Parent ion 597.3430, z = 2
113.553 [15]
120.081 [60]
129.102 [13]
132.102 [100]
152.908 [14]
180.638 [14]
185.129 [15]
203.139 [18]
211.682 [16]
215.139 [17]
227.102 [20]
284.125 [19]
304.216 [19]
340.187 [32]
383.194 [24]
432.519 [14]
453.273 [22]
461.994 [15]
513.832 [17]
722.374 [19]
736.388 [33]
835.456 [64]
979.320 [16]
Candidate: IPEIPADVVGAL 0.99
Modified residues: none | Formula: C55H92N12O17 | Calculated monoisotopic mass: 1192.6703 Da | Protein's organism: Homo sapiens | Measured neutral mass: 1192.671 Da | Specificity: one end was not made by the enzyme | Order not fixed by the main ion series: I1-E3, P5-D7, V9-G10
Fragment ions: 132.10: y1+; 203.14: y2+; 340.19: b3+; 453.27: b4+; 736.39: b7+; 835.46: b8+; 185.13: y2-H2O+; 227.10: internal-PE; 284.13: internal-PAD; 383.19: internal-PADV

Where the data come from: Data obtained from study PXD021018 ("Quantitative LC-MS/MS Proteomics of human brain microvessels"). Sample species: Homo sapiens. Sample conditions: material: brain microvessels; extract: tryptic peptides (FASP). Proteolysis: trypsin. Run on Q Exactive HF, fragmented with HCD.